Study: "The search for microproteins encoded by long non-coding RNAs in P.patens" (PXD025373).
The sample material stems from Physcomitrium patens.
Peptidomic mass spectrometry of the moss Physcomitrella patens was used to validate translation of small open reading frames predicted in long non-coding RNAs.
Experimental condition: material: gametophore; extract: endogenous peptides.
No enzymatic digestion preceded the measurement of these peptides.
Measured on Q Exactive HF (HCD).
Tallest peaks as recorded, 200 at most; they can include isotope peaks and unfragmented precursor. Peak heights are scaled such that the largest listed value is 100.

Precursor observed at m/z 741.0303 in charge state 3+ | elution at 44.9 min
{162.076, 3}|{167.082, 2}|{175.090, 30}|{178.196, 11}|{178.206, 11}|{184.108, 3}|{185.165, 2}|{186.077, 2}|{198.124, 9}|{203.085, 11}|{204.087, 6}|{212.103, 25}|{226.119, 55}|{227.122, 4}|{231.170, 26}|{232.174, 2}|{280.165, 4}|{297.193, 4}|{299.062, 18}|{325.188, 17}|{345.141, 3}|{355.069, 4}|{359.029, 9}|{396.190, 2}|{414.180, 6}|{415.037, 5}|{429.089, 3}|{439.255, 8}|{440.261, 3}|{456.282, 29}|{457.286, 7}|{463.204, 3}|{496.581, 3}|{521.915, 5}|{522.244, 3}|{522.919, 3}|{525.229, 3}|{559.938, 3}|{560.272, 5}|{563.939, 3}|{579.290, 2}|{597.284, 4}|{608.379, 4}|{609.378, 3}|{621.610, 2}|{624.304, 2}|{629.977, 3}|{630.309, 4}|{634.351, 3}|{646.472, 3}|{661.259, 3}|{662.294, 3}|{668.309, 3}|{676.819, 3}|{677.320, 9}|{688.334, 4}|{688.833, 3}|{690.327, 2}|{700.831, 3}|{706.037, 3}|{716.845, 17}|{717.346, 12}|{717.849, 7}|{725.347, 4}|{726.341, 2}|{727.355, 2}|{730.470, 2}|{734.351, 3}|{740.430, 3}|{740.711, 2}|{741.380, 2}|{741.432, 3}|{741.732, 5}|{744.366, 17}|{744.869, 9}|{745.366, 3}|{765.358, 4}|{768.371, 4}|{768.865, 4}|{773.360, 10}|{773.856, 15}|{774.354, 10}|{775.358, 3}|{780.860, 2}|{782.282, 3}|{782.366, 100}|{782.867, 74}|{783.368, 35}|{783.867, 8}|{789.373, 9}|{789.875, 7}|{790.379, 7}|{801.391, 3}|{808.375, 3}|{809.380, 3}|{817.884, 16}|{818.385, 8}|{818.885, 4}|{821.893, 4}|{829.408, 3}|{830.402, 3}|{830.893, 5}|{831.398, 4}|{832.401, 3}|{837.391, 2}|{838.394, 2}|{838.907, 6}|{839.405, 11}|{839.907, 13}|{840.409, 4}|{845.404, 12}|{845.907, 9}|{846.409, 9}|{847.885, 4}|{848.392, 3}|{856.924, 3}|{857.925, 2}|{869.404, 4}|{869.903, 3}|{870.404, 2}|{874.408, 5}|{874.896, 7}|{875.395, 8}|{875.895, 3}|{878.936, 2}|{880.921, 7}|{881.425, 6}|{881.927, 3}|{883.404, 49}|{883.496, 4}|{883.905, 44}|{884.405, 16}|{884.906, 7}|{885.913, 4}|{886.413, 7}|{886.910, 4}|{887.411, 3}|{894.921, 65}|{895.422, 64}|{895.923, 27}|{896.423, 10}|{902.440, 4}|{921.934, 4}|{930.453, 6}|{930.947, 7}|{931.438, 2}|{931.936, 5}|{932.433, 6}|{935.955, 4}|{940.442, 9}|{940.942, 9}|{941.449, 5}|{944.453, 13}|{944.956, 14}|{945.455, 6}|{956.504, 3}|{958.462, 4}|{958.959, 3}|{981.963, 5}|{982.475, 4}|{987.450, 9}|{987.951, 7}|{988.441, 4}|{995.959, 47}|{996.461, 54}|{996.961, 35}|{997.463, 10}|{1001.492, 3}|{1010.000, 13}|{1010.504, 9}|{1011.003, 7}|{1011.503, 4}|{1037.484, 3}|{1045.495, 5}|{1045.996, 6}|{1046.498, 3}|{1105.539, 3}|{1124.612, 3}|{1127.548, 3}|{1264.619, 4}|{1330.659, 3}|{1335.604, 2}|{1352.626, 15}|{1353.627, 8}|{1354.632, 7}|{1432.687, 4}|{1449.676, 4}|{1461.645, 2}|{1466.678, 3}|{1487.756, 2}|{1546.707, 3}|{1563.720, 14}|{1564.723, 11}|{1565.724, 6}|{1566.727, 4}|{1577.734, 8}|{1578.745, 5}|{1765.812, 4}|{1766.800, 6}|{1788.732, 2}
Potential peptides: {"AMPNPSEHKISQEQGMPQVL": "99%"}
Modifications: none
Monoisotopic mass: 2220.0667 Da
Precursor mass error: +1.1 ppm
Bond coverage: 11 of 19
Protein: PITH domain-containing protein (LOC112275041, A9SLV6)
Protein positions: 183-202
Residues whose order the peaks leave open: P3-N4, P5-I10, S11-E13
Assigned peaks:
a(2): 175.090
b(2): 203.085
y(2): 231.170
y(2) 13C: 232.174
internal-PQV: 325.188
internal-SQE: 345.141
internal-PNPS: 396.190
b(4): 414.180
y(4)-NH3: 439.255
y(4)-NH3 13C: 440.261
y(4): 456.282
y(4) 13C: 457.286
internal-PNPSE: 525.229
internal-PSEHK: 579.290
internal-PNPSEH: 662.294
y(19)³⁺: 717.346
b(13)²⁺: 725.347
b(14)-NH3²⁺: 780.860
b(14)²⁺: 789.373
b(14)²⁺ 13C: 789.875
b(14)²⁺ 13C2: 790.379
b(15)²⁺: 817.884
b(15)²⁺ 13C: 818.385
b(15)²⁺ 13C2: 818.885
b(16)-H2O²⁺: 874.408
b(16)-NH3²⁺: 874.896
b(16)-NH3²⁺ 13C: 875.395
b(16)-NH3²⁺ 13C2: 875.895
b(16)²⁺: 883.404
b(16)²⁺ 13C: 883.905
b(16)²⁺ 13C2: 884.405
b(16)²⁺ 13C3: 884.906
b(17)²⁺: 931.936
b(17)²⁺ 13C: 932.433
b(18)-NH3²⁺: 987.450
b(18)-NH3²⁺ 13C: 987.951
b(18)²⁺: 995.959
b(18)²⁺ 13C: 996.461
b(18)²⁺ 13C2: 996.961
b(18)²⁺ 13C3: 997.463
y(18)-NH3²⁺: 1001.492
y(18)²⁺: 1010.000
y(18)²⁺ 13C: 1010.504
y(18)²⁺ 13C2: 1011.003
y(18)²⁺ 13C3: 1011.503
b(19)²⁺: 1045.495
b(19)²⁺ 13C: 1045.996
b(19)²⁺ 13C2: 1046.498
b(10): 1105.539
b(13): 1449.676
b(14): 1577.734
b(14) 13C: 1578.745
b(16): 1765.812